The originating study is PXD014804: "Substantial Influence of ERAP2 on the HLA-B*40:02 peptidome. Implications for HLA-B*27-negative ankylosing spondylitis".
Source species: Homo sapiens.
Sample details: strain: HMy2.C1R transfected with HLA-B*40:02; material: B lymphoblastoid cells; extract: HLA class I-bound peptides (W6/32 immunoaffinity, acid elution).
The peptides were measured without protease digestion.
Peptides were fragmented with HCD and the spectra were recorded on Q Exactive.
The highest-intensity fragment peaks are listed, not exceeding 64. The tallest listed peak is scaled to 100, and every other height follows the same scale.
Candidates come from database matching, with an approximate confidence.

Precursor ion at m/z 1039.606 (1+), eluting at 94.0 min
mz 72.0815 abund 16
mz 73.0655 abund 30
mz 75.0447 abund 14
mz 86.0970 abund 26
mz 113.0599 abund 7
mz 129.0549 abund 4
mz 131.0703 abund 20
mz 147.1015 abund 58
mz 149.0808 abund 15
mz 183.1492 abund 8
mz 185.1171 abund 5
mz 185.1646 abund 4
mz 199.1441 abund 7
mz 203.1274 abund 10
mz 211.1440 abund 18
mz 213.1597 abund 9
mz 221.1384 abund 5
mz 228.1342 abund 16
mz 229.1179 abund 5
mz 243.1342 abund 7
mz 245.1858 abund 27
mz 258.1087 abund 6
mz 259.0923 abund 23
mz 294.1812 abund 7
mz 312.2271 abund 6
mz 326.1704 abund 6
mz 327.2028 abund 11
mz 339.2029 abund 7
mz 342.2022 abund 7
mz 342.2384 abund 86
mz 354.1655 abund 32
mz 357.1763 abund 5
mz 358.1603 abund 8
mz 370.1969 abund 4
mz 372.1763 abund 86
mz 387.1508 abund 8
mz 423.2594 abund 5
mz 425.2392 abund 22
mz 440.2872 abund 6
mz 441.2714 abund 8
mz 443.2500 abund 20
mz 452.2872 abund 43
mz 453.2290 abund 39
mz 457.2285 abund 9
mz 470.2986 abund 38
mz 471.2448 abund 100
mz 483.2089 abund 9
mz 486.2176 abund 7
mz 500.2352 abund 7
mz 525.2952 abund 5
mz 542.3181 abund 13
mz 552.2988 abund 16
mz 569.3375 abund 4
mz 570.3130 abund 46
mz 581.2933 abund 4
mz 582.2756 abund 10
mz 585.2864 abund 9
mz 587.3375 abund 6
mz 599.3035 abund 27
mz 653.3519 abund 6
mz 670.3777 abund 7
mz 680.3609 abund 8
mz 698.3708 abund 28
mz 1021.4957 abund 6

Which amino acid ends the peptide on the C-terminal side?
L/I, that is, leucine or isoleucine.

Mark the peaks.
245.1858,y2 +LL
342.2384,y3 +P
470.2986,y4 +Q
259.0923,b2 +EE
372.1763,b3 +L
471.2448,b4 +V
570.3130,b5 +V
698.3708,b6 +Q
452.2872,y4-H2O
453.2290,b4-H2O
552.2988,b5-H2O
680.3609,b6-H2O
443.2500,a4
542.3181,a5
670.3777,a6
183.1492,internal PL-CO
185.1646,internal LV-CO
199.1441,internal VV
211.1440,internal PL
213.1597,internal LV
228.1342,internal VQ
243.1342,internal EL
312.2271,internal LVV
327.2028,internal VVQ
339.2029,internal QPL
342.2022,internal ELV
440.2872,internal LVVQ
441.2714,internal ELVV
72.0815,Imm-V
86.0970,Imm-L/I

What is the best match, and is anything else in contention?
EELVVQPLL, probability 99%

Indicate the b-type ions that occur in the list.
b2, b3, b4, b5 and b6.